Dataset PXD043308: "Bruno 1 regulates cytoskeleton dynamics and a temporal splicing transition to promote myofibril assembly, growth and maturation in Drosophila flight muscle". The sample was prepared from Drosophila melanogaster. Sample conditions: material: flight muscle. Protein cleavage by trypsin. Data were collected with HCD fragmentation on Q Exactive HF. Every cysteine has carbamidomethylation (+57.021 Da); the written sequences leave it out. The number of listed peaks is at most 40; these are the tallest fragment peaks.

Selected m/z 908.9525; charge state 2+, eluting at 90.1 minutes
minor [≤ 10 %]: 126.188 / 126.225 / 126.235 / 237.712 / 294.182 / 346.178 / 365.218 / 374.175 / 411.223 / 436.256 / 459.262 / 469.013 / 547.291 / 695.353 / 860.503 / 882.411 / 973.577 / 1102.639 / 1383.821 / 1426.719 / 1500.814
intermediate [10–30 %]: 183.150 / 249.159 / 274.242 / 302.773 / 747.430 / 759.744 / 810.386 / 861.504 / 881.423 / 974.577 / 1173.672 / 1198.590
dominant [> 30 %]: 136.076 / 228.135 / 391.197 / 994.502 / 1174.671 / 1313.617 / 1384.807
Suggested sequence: LNYLDGFLADMQAAFK
Confidence in the match: 99%
Calculated mass: 1815.8866 Da | Precursor error: +2.1 ppm | Cleavages seen: 11 of 15 | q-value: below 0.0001 | Precursor neutral mass: 1815.890 Da | Order not shown by the fragments: L1-N2, G6-F7, M11-Q12, F15-K16
Peak identities:
m/z 136.076: immonium Y
m/z 228.135: b2
m/z 294.182: y2
m/z 365.218: y3
m/z 374.175: b3-NH3
m/z 391.197: b3
m/z 436.256: y4
m/z 547.291: y5-NH3
m/z 695.353: y6
m/z 810.386: y7
m/z 881.423: y8
m/z 994.502: y9
m/z 1198.590: y11
m/z 1313.617: y12
m/z 1426.719: y13